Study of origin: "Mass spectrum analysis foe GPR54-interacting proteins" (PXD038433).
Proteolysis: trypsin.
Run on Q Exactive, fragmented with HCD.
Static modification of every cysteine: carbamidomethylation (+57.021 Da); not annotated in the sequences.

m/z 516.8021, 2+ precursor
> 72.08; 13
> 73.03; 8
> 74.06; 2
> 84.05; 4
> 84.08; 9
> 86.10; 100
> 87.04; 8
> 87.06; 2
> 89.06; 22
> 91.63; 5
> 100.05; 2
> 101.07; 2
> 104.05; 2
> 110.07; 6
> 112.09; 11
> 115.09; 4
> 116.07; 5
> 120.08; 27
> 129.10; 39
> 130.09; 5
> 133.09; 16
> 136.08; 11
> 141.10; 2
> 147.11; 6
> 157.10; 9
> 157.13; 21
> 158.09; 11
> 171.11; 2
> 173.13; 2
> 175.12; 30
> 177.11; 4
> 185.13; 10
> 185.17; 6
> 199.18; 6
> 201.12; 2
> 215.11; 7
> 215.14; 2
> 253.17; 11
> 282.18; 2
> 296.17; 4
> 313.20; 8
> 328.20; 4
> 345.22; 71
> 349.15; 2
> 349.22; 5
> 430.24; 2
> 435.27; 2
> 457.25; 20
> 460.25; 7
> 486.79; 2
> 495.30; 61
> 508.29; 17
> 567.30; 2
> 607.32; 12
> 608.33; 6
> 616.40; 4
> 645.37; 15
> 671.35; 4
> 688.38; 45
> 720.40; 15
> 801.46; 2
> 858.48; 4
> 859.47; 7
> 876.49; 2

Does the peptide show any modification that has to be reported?
Reportable modification: yes; carbamylation on the N-terminus.

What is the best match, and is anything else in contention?
[Carbamyl]-IRIFDLGR
Estimated confidence: 0.85

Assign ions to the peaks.
86.10 immonium L/I, 112.09 immonium R-17, 120.08 immonium F, 129.10 a1, 157.10 b1, 158.09 y1-17, 171.11 internal LG, 175.12 y1, 215.11 y2-17, 296.17 b2-17, 313.20 b2, 328.20 y3-17, 345.22 y3, 430.24 y7-17^2, 460.25 y4, 508.29 p-17^2, 607.32 y5, 671.35 b5-17, 688.38 b5, 720.40 y6, 801.46 b6, 858.48 b7, 859.47 y7-17

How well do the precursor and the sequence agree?
Calculated m/z 516.8011 implies an error of +2.0 ppm.